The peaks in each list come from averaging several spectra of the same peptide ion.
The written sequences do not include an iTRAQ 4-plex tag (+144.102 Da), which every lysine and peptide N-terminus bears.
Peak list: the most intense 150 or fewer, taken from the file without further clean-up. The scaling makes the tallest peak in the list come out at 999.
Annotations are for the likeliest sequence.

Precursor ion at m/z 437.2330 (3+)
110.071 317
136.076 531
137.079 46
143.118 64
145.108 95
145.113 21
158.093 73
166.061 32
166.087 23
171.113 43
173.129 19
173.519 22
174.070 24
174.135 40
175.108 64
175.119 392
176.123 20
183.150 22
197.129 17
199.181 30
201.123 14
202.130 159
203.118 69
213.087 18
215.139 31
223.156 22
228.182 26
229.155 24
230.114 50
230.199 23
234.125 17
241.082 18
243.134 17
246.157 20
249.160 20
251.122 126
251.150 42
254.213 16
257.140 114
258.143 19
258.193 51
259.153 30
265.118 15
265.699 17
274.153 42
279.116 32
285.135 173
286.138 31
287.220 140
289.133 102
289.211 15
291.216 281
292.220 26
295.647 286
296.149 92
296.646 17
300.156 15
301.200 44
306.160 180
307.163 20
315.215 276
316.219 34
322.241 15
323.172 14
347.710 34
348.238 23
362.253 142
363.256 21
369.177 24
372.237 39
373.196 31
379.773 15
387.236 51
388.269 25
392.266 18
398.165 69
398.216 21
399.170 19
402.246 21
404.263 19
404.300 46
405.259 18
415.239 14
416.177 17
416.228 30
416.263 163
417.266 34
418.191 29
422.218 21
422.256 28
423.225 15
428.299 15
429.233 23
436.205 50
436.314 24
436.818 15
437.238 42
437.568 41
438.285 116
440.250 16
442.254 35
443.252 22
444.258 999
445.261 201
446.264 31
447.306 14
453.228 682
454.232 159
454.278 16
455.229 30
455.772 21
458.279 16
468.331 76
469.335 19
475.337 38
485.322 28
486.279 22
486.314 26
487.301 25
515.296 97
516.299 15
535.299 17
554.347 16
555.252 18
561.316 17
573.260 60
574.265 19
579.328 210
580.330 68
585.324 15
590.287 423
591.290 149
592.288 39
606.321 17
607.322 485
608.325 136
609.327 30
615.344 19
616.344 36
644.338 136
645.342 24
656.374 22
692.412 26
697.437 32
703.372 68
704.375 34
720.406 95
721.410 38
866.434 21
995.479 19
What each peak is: 175.119 = y(1), 306.160 = y(2), 453.228 = y(3), 590.287 = y(4), 295.647 = y(4)(2+), 703.372 = y(5), 866.434 = y(6), 995.479 = y(7), 202.130 = b(1), 315.215 = b(2), 444.258 = b(3), 607.322 = b(4), 720.406 = b(5), 429.233 = b(6)(2+), 158.093 = y(1)-17, 289.133 = y(2)-17, 573.260 = y(4)-17, 174.135 = a(1), 287.220 = a(2), 416.263 = a(3), 579.328 = a(4), 692.412 = a(5), 437.238 = prec(3+), 215.139 = LE-28 internal, 223.156 = LH-28 internal, 243.134 = LE internal, 251.122 = FM-28 internal, 251.150 = LH internal, 257.140 = HF-28 internal, 279.116 = FM internal, 285.135 = HF internal, 398.216 = LHF internal, 416.177 = HFM internal, 110.071 = immonium H, 136.076 = immonium Y, 145.108 = intact tag, 137.079 = immonium Y 13C, 176.123 = y(1) 13C, 258.143 = HF-28 internal 13C, 286.138 = HF internal 13C, 296.149 = y(4)(2+) 13C, 296.646 = y(4)(2+) 13C2, 307.163 = y(2) 13C, 316.219 = b(2) 13C, 417.266 = a(3) 13C, 437.568 = prec(3+) 13C, 445.261 = b(3) 13C, 446.264 = b(3) 13C2, 454.232 = y(3) 13C, 455.229 = y(3) 13C2, 574.265 = y(4)-17 13C, 580.330 = a(4) 13C, 591.290 = y(4) 13C, 592.288 = y(4) 13C2, 608.325 = b(4) 13C, 609.327 = b(4) 13C2, 704.375 = y(5) 13C, 721.410 = b(5) 13C
Top hit: GLEYLHFMR
Conf.: firm, 99%
Alternative assignments: none
Chemical formula: C58[13C]3H92N15[15N]O14S
Matched intensity: 72%

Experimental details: The sample was prepared from Plasmodium falciparum. The fragmentation method was HCD.